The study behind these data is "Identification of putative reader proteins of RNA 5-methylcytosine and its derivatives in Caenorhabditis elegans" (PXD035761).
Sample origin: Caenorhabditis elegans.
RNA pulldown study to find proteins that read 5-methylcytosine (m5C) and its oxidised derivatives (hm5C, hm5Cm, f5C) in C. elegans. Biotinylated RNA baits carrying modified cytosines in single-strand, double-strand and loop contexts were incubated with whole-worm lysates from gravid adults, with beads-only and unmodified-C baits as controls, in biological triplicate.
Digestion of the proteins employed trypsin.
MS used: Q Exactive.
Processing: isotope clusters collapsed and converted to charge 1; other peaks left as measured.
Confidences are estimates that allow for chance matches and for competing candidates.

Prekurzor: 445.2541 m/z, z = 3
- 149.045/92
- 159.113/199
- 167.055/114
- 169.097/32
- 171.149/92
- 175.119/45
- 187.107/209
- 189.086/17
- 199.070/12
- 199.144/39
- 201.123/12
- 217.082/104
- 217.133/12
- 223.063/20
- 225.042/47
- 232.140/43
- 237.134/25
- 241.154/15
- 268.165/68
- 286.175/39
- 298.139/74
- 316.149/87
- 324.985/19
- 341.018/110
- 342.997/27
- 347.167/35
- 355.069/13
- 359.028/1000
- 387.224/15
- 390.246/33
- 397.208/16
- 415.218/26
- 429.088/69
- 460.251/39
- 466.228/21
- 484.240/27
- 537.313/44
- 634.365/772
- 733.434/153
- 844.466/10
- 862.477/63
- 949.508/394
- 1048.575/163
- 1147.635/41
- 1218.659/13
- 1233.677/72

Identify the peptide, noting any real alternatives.
VSVVSEVPFSKR [almost certain, 99%]

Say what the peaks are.
- y5, 634.365
- y8, 949.508
- b2, 187.107
- a2, 159.113
- y9, 1048.575
- y6, 733.434
- internal SE, 217.082
- internal VV-CO, 171.149
- internal VSE, 316.149
- internal VSE-H2O, 298.139
- b3-H2O, 268.165
- y7, 862.477
- y1, 175.119
- y4, 537.313
- y10, 1147.635
- internal PFSK, 460.251
- b3, 286.175
- internal VV, 199.144
- y3, 390.246
- b2-H2O, 169.097
- internal VVSE, 415.218
- internal SE-CO, 189.086
- internal SE-H2O, 199.070
- y7-H2O, 844.466

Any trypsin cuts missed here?
missed=1; after K11.

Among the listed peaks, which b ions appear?
b2 and b3.

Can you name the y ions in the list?
y1, y3, y4, y5, y6, y7, y8, y9 and y10.